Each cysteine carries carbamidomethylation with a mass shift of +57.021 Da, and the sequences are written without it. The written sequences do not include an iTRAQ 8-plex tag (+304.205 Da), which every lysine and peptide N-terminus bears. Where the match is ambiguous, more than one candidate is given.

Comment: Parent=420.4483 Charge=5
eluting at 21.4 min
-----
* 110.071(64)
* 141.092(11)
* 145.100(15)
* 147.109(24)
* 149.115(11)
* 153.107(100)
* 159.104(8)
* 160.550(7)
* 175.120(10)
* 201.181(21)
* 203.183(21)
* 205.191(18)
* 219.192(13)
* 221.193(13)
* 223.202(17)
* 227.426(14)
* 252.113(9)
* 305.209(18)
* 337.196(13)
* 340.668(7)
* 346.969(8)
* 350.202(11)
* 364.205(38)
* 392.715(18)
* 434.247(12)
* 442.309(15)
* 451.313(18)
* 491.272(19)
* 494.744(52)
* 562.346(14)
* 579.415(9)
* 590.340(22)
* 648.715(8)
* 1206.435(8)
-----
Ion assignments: 451.313 y1 +K, 442.309 y2²⁺ +K, 434.247 b1 +E, 491.272 b2 +G, 590.340 b3 +V, 364.205 b4²⁺ +H, 392.715 b5²⁺ +G, 494.744 b7²⁺ +GM[+15.9949], 562.346 a3, 110.071 immonium H, 305.209 whole tag
Possible peptides: {"EGVHGGM[+15.9949]INKK": 0.99}
Modifications: oxidation on M7; Chemical formula: C70[13C]21H156N25[15N]3O25S; Calculated mass: 2097.2133 Da; Intensity explained: 44%; Cleavages seen: 8 of 10; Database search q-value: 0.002; Observed mass: 2097.205 Da; Order taken from the database: G6-M7, I8-N9

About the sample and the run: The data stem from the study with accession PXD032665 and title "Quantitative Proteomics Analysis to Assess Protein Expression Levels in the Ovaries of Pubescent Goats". The sample under study is from Capra hircus. Sample conditions: strain: Anhui white goat; material: ovary; itraq mix: prepubertal and pubertal ovaries. Digestion was done with trypsin. The spectra were recorded on Q Exactive HF.